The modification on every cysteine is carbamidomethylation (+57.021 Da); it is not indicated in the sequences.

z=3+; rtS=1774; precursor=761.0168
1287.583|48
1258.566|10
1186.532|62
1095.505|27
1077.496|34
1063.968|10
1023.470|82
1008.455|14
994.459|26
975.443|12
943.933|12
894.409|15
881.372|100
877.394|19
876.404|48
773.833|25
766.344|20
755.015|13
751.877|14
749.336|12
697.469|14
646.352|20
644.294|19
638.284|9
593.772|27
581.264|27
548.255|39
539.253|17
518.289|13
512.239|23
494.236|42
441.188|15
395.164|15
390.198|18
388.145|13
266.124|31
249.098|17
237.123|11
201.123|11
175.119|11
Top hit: HQEVSGQDLTYFDDQKNEK, confident, 99%
Formula: C97H145N27O37; Monoisotopic mass: 2280.0295 Da; Precursor mass error: -0.4 ppm; Bond coverage: 14 of 18; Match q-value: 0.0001; Order not shown by the fragments: H1-Q2, N17-K19
Assigned peaks: 249.098 b2-17, 266.124 b2, 388.145 internal SGQD, 390.198 y3, 395.164 b3, 441.188 b8(2+), 494.236 b4, 512.239 y8(2+), 518.289 y4, 539.253 b10-18(2+), 548.255 b10(2+), 581.264 b5, 593.772 y9(2+), 638.284 b6, 644.294 y10(2+), 646.352 y5, 755.015 parent-18(3+), 766.344 b7, 876.404 y7, 881.372 b8, 894.409 y15(2+), 943.933 y16(2+), 994.459 b9, 1008.455 y17(2+), 1023.470 y8, 1063.968 y18-17(2+), 1077.496 b10-18, 1095.505 b10, 1186.532 y9, 1258.566 b11, 1287.583 y10

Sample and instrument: Digested with trypsin.